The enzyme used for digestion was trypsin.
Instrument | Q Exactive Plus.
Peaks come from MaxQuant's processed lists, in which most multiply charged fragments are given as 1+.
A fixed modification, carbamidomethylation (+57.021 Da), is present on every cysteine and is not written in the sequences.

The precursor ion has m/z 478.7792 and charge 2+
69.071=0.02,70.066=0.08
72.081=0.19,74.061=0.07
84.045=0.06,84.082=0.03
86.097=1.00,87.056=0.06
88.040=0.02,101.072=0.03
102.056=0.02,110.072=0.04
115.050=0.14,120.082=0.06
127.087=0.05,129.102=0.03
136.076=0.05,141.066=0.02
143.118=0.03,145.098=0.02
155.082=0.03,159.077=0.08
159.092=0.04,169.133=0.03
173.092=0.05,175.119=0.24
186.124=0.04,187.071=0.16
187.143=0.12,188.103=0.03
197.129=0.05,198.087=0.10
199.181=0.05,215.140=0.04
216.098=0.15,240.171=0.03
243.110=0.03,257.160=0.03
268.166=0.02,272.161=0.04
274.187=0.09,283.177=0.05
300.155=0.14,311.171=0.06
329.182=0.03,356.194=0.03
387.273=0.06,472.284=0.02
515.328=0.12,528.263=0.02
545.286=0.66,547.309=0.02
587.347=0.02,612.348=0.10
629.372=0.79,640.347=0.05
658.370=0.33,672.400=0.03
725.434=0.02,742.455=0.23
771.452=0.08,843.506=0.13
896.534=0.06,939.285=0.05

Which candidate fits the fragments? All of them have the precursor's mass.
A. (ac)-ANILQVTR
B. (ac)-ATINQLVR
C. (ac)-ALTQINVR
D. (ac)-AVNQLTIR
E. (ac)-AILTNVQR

(ac)-ATINQLVR, candidate B. The b and y ion matches total 2 for A, 7 for B, 4 for C, 2 for D and 2 for E.

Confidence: high
Peak identities: 72.081 (immonium V) | 74.061 (immonium T) | 84.045 (immonium Q-NH3) | 86.097 (immonium L/I) | 87.056 (immonium N) | 101.072 (immonium Q) | 175.119 (y1) | 187.143 (int. TI-CO) | 197.129 (int. TI-H2O) | 215.140 (int. TI) | 243.110 (int. NQ) | 257.160 (y2-NH3) | 274.187 (y2) | 311.171 (int. TIN-H2O) | 329.182 (int. TIN) | 356.194 (int. INQ) | 387.273 (y3) | 515.328 (y4) | 612.348 (y5-NH3) | 629.372 (y5) | 725.434 (y6-NH3) | 742.455 (y6) | 843.506 (y7)